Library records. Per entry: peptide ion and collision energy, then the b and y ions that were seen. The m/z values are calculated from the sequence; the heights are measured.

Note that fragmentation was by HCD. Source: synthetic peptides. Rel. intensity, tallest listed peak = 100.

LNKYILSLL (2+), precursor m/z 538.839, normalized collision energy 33
(132.102 96%) <y1>
(228.134 17%) <b2>
(245.186 83%) <y2>
(332.218 9%) <y3>
(356.229 22%) <b3>
(416.750 4%) <b7++>
(519.293 42%) <b4>
(632.377 63%) <b5>
(745.461 34%) <b6>
(832.493 100%) <b7>
(849.544 19%) <y7>
(945.577 19%) <b8>
(963.587 14%) <y8>

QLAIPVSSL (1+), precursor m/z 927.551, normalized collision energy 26
(132.102 1%) <y1>
(219.134 1%) <y2>
(242.150 8%) <b2>
(306.166 4%) <y3>
(313.187 22%) <b3>
(405.234 1%) <y4>
(426.271 17%) <b4>
(502.287 100%) <y5>
(523.324 1%) <b5>
(615.371 7%) <y6>
(622.392 4%) <b6>
(686.408 1%) <y7>
(709.424 2%) <b7>
(796.456 2%) <b8>
(799.492 1%) <y8>

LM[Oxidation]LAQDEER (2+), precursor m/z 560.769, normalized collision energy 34
(175.119 12%) <y1>
(261.127 50%) <b2>
(304.162 15%) <y2>
(338.648 1%) <y5++>
(374.211 10%) <b3>
(433.204 17%) <y3>
(445.248 2%) <b4>
(504.227 3%) <y8++>
(548.231 12%) <y4>
(676.290 25%) <y5>
(688.333 1%) <b6>
(747.327 62%) <y6>
(860.411 100%) <y7>
(1007.446 5%) <y8>

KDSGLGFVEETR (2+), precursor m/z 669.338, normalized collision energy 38
(175.119 32%) <y1>
(244.129 30%) <b2>
(276.167 68%) <y2>
(331.161 7%) <b3>
(388.183 8%) <b4>
(405.209 27%) <y3>
(501.267 7%) <b5>
(504.261 1%) <y9++>
(534.252 20%) <y4>
(558.288 2%) <b6>
(605.291 1%) <y11++>
(633.320 25%) <y5>
(705.357 4%) <b7>
(780.389 24%) <y6>
(804.425 2%) <b8>
(837.410 100%) <y7>
(950.494 19%) <y8>
(1007.516 30%) <y9>
(1062.510 2%) <b10>
(1094.548 78%) <y10>
(1209.575 64%) <y11>

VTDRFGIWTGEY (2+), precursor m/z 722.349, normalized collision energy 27
(182.081 76%) <y1>
(201.123 17%) <b2>
(311.124 13%) <y2>
(368.145 15%) <y3>
(469.193 29%) <y4>
(472.251 6%) <b4>
(488.256 7%) <b8++>
(538.780 10%) <b9++>
(567.291 9%) <b10++>
(619.320 6%) <b5>
(631.812 11%) <b11++>
(655.272 25%) <y5>
(676.341 12%) <b6>
(789.425 100%) <b7>
(975.505 99%) <b8>
(1076.552 76%) <b9>
(1128.547 9%) <y9>
(1133.574 50%) <b10>
(1243.574 12%) <y10>
(1262.616 55%) <b11>
(1344.622 5%) <y11>

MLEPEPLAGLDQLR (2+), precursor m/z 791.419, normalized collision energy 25
(175.119 2%) <y1>
(245.132 32%) <b2>
(288.203 1%) <y2>
(374.174 28%) <b3>
(416.262 3%) <y3>
(471.227 1%) <b4>
(491.788 38%) <y9++>
(531.289 4%) <y4>
(556.309 2%) <y10++>
(600.270 8%) <b5>
(604.835 100%) <y11++>
(644.373 2%) <y5>
(669.357 16%) <y12++>
(697.323 1%) <b6>
(701.394 21%) <y6>
(725.899 1%) <y13++>
(772.431 15%) <y7>
(810.407 2%) <b7>
(881.444 3%) <b8>
(885.515 2%) <y8>
(982.568 52%) <y9>
(1051.549 1%) <b10>
(1111.611 4%) <y10>
(1166.576 1%) <b11>
(1208.663 63%) <y11>
(1294.635 1%) <b12>
(1337.706 6%) <y12>
(1407.719 1%) <b13>
(1450.790 1%) <y13>

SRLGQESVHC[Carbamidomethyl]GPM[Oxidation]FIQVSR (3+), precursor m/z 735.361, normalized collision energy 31
(175.119 42%) <y1>
(262.151 11%) <y2>
(361.219 8%) <y3>
(489.278 18%) <y4>
(497.757 63%) <b9++>
(577.772 37%) <b10++>
(602.362 15%) <y5>
(605.789 30%) <y10++>
(606.283 48%) <b11++>
(671.347 31%) <b6>
(674.318 36%) <y11++>
(728.327 30%) <b13++>
(749.430 25%) <y6>
(758.379 26%) <b7>
(767.369 8%) <y13++>
(801.861 11%) <b14++>
(857.448 100%) <b8>
(922.433 15%) <b16++>
(924.430 10%) <y16++>
(971.967 9%) <b17++>
(980.972 11%) <y17++>
(994.506 56%) <b9>
(1050.540 38%) <y9>
(1154.537 8%) <b10>
(1211.559 22%) <b11>

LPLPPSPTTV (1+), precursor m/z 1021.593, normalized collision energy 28
(211.144 2%) <b2>
(219.134 1%) <y2>
(324.228 1%) <b3>
(417.234 3%) <y4>
(421.281 6%) <b4>
(504.266 1%) <y5>
(518.334 1%) <b5>
(601.319 3%) <y6>
(605.366 9%) <b6>
(698.372 100%) <y7>
(702.419 1%) <b7>
(803.466 2%) <b8>
(811.456 5%) <y8>
(904.514 2%) <b9>
(908.509 4%) <y9>

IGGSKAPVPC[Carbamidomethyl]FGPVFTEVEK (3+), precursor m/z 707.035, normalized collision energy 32
(147.113 7%) <y1>
(171.113 10%) <b2>
(228.134 3%) <b3>
(276.155 8%) <y2>
(306.179 8%) <b7++>
(315.166 3%) <b4>
(355.713 3%) <b8++>
(375.224 8%) <y3>
(404.240 5%) <b9++>
(443.261 10%) <b5>
(474.755 19%) <y8++>
(484.255 5%) <b10++>
(503.266 4%) <y9++>
(504.266 8%) <y4>
(514.298 24%) <b6>
(576.800 1%) <y10++>
(586.300 2%) <b12++>
(605.314 17%) <y5>
(611.351 8%) <b7>
(656.816 3%) <y11++>
(705.342 44%) <y12++>
(710.420 100%) <b8>
(752.383 41%) <y6>
(803.403 2%) <y14++>
(838.921 1%) <y15++>
(851.451 11%) <y7>
(948.504 43%) <y8>
(967.503 12%) <b10>
(974.995 3%) <y18++>
(1003.506 10%) <y19++>
(1005.525 49%) <y9>
(1114.571 4%) <b11>
(1152.594 31%) <y10>
(1171.593 7%) <b12>
(1312.624 10%) <y11>
(1409.677 16%) <y12>
(1605.798 4%) <y14>

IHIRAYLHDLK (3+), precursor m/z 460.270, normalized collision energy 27
(147.113 19%) <y1>
(251.150 22%) <b2>
(256.645 2%) <y4++>
(260.197 58%) <y2>
(260.671 1%) <b4++>
(296.190 1%) <b5++>
(313.187 1%) <y5++>
(364.234 4%) <b3>
(375.224 4%) <y3>
(377.722 4%) <b6++>
(434.264 2%) <b7++>
(502.793 7%) <b8++>
(508.288 3%) <y8++>
(512.283 5%) <y4>
(520.335 1%) <b4>
(560.307 100%) <b9++>
(564.830 60%) <y9++>
(591.373 1%) <b5>
(616.849 5%) <b10++>
(625.367 3%) <y5>
(633.359 44%) <y10++>
(754.436 8%) <b6>
(788.430 1%) <y6>
(859.467 1%) <y7>
(867.520 12%) <b7>
(1119.606 1%) <b9>

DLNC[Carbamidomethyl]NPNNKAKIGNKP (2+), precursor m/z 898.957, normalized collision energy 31
(229.118 15%) <b2>
(343.161 17%) <b3>
(415.230 14%) <y4>
(503.192 7%) <b4>
(528.314 11%) <y5>
(727.880 8%) <y13++>
(784.902 8%) <y14++>
(841.426 100%) <b15++>
(855.541 11%) <y8>
(1141.505 10%) <b10>
(1180.680 22%) <y11>

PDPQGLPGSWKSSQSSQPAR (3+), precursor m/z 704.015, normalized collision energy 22
(175.119 3%) <y1>
(213.087 33%) <b2>
(310.140 6%) <b3>
(343.209 5%) <y3>
(438.198 12%) <b4>
(471.267 2%) <y4>
(495.220 4%) <b5>
(558.299 2%) <y5>
(608.304 36%) <b6>
(631.318 2%) <y11++>
(645.331 6%) <y6>
(669.328 3%) <b13++>
(703.345 3%) <y13++>
(733.357 3%) <b14++>
(751.871 100%) <y14++>
(773.390 2%) <y7>
(808.413 6%) <y15++>
(836.924 26%) <y16++>
(860.422 3%) <y8>
(884.418 3%) <b17++>
(900.953 14%) <y17++>
(947.454 7%) <y9>
(949.479 83%) <y18++>

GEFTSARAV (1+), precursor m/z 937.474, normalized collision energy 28
(334.140 7%) <b3>
(345.224 6%) <y3>
(416.262 6%) <y4>
(435.187 14%) <b4>
(503.294 7%) <y5>
(522.219 4%) <b5>
(593.257 7%) <b6>
(604.341 5%) <y6>
(749.358 55%) <b7>
(751.410 100%) <y7>
(820.395 18%) <b8>

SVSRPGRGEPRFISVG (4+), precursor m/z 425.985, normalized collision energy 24
(175.108 2%) <y2>
(187.108 6%) <b2>
(393.883 1%) <b11+++>
(442.906 2%) <b12+++>
(463.744 2%) <b9++>
(476.600 1%) <y13+++>
(480.600 14%) <b13+++>
(505.611 91%) <y14+++>
(509.611 100%) <b14+++>
(527.294 1%) <b5>
(538.634 13%) <y15+++>
(542.634 32%) <b15+++>
(636.346 2%) <y12++>
(763.913 1%) <b14++>
(775.446 1%) <y7>